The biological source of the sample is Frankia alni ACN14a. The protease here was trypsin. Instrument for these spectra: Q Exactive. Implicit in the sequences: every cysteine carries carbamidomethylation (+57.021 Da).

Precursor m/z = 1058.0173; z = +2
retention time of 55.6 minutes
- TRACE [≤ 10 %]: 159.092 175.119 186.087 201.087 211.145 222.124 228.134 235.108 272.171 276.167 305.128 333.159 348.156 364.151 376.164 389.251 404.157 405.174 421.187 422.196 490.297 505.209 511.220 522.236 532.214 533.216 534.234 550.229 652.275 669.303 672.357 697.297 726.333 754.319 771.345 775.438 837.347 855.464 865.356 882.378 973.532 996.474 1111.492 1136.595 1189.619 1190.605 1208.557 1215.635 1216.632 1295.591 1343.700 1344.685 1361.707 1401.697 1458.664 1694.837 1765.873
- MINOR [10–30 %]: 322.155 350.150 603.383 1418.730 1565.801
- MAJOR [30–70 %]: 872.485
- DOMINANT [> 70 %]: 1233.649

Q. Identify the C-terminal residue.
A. R (arginine).

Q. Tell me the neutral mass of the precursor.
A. By the relation M = (m/z − 1.00728) × 2, M is 2114.020 Da.

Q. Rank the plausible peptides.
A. WYAEFGQPYTPGDITLTR
Estimated confidence: very strong
Other candidates: nothing close

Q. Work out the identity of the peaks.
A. 1233.649 (y11) | 872.485 (y8) | 1418.730 (y13) | 603.383 (y5) | 322.155 (a2) | 350.150 (b2) | 1565.801 (y14) | 973.532 (y9) | 421.187 (b3) | 550.229 (b4) | 333.159 (internal FGQ) | 159.092 (Imm-W) | 175.119 (y1) | 364.151 (internal YAE) | 1136.595 (y10) | 1344.685 (y12-NH3) | 348.156 (internal AEF) | 882.378 (b7) | 1361.707 (y12) | 1765.873 (y16) | 1694.837 (y15) | 697.297 (b5) | 490.297 (y4) | 1216.632 (y11-NH3) | 235.108 (internal YA) | 201.087 (internal AE) | 276.167 (y2) | 754.319 (b6) | 1215.635 (y11-H2O) | 511.220 (internal YAEF) | 1401.697 (y13-NH3) | 186.087 (internal GQ) | 522.236 (a4) | 669.303 (a5) | 865.356 (b7-NH3) | 672.357 (y12-H2O++) | 855.464 (y8-NH3) | 1343.700 (y12-H2O) | 405.174 (internal AEFG) | 389.251 (y3) | 775.438 (y7) | 532.214 (b4-H2O)

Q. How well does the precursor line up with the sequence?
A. Using the theoretical m/z of 1058.0127, one obtains an error of +4.3 ppm.